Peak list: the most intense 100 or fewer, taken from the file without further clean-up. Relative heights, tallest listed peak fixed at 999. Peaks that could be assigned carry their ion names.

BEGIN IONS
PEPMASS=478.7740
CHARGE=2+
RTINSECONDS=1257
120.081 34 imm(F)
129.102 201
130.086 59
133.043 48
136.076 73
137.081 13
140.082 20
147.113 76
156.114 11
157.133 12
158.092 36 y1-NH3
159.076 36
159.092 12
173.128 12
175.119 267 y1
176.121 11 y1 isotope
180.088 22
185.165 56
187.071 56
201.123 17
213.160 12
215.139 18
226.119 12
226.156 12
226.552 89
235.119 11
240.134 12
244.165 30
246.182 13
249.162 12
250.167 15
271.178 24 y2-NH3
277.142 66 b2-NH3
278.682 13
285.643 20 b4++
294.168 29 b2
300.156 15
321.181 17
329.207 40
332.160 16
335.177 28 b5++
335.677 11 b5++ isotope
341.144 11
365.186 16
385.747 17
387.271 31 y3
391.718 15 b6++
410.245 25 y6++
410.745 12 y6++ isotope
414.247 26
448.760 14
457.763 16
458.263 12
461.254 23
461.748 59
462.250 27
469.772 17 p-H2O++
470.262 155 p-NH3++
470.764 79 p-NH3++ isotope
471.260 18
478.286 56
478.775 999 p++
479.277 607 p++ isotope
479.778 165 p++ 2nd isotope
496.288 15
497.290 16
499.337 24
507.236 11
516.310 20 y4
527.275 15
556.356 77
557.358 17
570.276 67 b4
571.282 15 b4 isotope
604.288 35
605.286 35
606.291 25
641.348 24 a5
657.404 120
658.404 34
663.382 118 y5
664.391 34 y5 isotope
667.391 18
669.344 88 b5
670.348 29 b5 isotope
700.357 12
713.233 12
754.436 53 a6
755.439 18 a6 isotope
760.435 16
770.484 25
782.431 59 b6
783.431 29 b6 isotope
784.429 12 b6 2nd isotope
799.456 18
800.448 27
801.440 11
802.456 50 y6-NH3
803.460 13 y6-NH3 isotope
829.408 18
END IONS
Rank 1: HRFEVIR
Est. probability: 99%
Modifications: none
Chemical formula: C43H69N15O10
Mass error: -1.8 ppm
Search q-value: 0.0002
From protein: DNA gyrase subunit A (gyrA, H9UC65)
Protein positions: 372-378
Precursor neutral mass: 955.533 Da
Looks chimeric with: DALTGPVKR (2+, m/z 478.78): b2 = 187.071, b3 = 300.156, y4 = 499.337, y5 = 556.356, y6 = 657.404, y7 = 770.484

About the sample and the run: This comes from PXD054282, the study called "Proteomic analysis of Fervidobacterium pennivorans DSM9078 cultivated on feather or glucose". The sample is from Fervidobacterium pennivorans DSM 9078. Conditions of this sample: strain: DSM 9078; genome: CP003260. Proteins were subjected to digestion with trypsin. Data acquired on Orbitrap Exploris 480.